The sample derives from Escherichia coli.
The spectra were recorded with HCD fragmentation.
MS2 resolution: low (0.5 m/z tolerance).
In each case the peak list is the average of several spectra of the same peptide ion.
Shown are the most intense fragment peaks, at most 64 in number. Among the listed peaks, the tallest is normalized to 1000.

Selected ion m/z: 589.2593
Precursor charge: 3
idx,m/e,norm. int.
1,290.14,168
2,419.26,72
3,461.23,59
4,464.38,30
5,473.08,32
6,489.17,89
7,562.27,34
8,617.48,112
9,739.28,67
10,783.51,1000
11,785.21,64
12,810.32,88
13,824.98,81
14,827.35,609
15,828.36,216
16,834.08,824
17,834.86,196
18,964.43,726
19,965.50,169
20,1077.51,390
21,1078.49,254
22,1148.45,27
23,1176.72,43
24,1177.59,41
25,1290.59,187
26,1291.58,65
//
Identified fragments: 290.14 -> y2 +DR; 419.26 -> y3 +E; 827.35 -> y6 +C(cam)FT; 964.43 -> y7 +H; 1077.51 -> y8 +L; 1176.72 -> y9 +V; 617.48 -> y10++ +G; 1290.59 -> y11 +G; 783.51 -> y13++ +DC(cam); 834.08 -> y14++ +T; 739.28 -> b13++; 810.32 -> y6-NH3; 824.98 -> y14-H2O++; 461.23 -> b9-H2O++; 562.27 -> a6; 828.36 -> y6 isotope; 965.50 -> y7 isotope; 1078.49 -> y8 isotope; 1291.58 -> y11 isotope
Shortlist:
- VTDC(cam)GGVLHC(cam)FTEDR: 0.99
Modified residues: carbamidomethylation on C4 and carbamidomethylation on C10 | Chemical formula: C72H112N22O26S2 | Calculated mass: 1764.7560 Da | Intensity explained: 92% | Protein's organism: Escherichia coli | Residues the ladder does not order: D3-C4, C10-T12, D14-R15